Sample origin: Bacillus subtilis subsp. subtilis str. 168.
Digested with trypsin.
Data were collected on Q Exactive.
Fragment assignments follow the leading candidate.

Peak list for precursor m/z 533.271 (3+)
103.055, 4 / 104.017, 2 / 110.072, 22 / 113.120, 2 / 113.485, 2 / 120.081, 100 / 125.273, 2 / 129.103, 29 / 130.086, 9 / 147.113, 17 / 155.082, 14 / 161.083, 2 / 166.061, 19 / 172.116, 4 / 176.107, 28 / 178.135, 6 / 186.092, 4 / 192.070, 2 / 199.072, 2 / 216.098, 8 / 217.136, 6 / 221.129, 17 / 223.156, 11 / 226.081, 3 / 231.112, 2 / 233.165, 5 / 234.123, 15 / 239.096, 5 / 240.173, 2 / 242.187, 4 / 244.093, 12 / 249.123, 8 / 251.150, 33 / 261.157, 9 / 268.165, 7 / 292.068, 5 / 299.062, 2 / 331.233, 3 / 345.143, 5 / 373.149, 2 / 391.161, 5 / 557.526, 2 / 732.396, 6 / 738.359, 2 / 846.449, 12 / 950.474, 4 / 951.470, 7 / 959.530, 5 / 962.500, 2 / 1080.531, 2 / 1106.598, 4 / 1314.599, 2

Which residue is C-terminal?
It is lysine (K).

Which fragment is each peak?
147.113 → y1 +K
261.157 → y2 +N
732.396 → y6
846.449 → y7 +N
959.530 → y8 +I
1106.598 → y9 +F
249.123 → b2 +FT
129.103 → y1-H2O
130.086 → y1-NH3
231.112 → b2-H2O
221.129 → a2
345.143 → int. TNE
373.149 → int. NEF-H2O
391.161 → int. NEF
120.081 → F immonium

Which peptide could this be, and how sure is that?
FTNEFINSIRDNK (99%)

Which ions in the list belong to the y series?
y1, y2, y6, y7, y8 and y9.

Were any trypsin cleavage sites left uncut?
The enzyme failed to cut after R10, giving a count of 1.

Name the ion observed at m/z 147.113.
m/z 147.113, ion y1, the last residue (K), charge 1+.

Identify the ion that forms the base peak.
The peak at m/z 120.081 belongs to F immonium, i.e. the immonium ion of phenylalanine.